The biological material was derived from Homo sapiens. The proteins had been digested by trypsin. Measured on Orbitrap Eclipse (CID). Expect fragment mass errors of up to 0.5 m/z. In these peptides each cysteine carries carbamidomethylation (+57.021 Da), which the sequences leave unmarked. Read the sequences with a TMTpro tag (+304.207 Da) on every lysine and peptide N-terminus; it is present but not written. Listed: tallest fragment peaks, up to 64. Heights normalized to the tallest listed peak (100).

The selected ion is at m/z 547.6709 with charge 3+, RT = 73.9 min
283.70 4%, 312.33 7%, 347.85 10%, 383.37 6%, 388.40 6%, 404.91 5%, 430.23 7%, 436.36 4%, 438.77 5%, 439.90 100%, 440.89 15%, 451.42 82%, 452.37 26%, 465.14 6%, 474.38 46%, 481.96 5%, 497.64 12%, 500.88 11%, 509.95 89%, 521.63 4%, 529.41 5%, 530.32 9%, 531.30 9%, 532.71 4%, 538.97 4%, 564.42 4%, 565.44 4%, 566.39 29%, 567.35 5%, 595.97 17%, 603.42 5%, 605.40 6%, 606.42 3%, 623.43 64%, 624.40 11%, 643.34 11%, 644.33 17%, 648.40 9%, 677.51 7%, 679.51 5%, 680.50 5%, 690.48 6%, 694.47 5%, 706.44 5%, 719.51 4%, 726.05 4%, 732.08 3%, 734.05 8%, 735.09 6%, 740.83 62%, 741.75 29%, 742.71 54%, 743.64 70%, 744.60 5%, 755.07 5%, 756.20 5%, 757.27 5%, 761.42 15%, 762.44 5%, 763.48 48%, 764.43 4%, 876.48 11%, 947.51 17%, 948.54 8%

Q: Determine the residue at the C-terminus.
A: Arginine, written R.

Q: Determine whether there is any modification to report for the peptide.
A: No, none to report.

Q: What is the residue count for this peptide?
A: The peptide is 9 residues long.

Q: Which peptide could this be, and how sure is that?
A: MLVDLAKSR 90%; else MLVIDASKR 5%
Different peptides fit this precursor.

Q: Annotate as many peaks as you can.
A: 694.47 -> y3, 347.85 -> y3++, 383.37 -> y4++, 439.90 -> y5++, 497.64 -> y6++, 603.42 -> y8++, 436.36 -> b1, 648.40 -> b3, 763.48 -> b4, 876.48 -> b5, 438.77 -> b5++, 947.51 -> b6, 474.38 -> b6++, 690.48 -> b7++, 734.05 -> b8++, 531.30 -> b2-H2O, 764.43 -> b4 iso1, 948.54 -> b6 iso1

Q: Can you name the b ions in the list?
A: b1, b3, b4, b5, b6, b7 and b8.

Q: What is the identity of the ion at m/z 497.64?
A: Identity of m/z 497.64: y6++ - the last 6 residues (DLAKSR), charge 2+.

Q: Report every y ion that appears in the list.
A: y3, y4, y5, y6 and y8.